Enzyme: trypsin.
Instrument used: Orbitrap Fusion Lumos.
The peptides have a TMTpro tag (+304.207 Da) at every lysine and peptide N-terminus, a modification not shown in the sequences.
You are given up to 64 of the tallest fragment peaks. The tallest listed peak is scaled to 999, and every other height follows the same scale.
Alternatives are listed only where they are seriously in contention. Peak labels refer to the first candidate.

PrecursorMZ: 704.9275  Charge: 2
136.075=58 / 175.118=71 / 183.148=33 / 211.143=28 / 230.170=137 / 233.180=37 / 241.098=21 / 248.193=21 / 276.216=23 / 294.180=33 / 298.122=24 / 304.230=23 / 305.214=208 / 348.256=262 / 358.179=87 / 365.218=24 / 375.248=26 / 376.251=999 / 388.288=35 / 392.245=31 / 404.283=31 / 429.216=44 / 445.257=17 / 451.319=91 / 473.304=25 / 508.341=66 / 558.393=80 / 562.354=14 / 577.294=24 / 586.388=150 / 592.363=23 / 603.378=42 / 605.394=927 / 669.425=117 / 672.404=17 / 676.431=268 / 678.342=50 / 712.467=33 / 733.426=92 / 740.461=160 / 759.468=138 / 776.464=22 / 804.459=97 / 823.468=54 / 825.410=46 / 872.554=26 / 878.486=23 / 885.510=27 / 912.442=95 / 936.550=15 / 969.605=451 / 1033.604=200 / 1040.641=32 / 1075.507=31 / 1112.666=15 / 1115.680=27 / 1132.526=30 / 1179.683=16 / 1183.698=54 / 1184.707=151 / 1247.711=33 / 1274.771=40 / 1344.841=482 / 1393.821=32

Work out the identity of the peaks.
376.251 -> b1, 605.394 -> y3, 969.605 -> y7-CH4SO, 676.431 -> y4, 348.256 -> a1, 305.214 -> cleaved tag, 1033.604 -> y7, 740.461 -> b5-CH4SO, 586.388 -> b3, 759.468 -> y5-CH4SO, 669.425 -> b4-CH4SO, 804.459 -> b5, 733.426 -> b4, 451.319 -> y1, 358.179 -> int PLM[Oxidation], 558.393 -> a3, 508.341 -> y2, 823.468 -> y5, 429.216 -> int PLM[Oxidation]A, 183.148 -> int PL-CO, 211.143 -> int PL, 872.554 -> y6-CH4SO, 473.304 -> b2, 776.464 -> a5, 936.550 -> y6

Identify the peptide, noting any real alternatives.
APLM[Oxidation]APGK
Estimated probability: 99%

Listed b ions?
b1, b2, b3, b4 and b5.

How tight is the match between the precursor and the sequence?
Error in ppm: 0.0 (calculated m/z 704.9275).

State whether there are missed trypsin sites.
No missed sites.

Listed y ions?
y1, y2, y3, y4, y5, y6 and y7.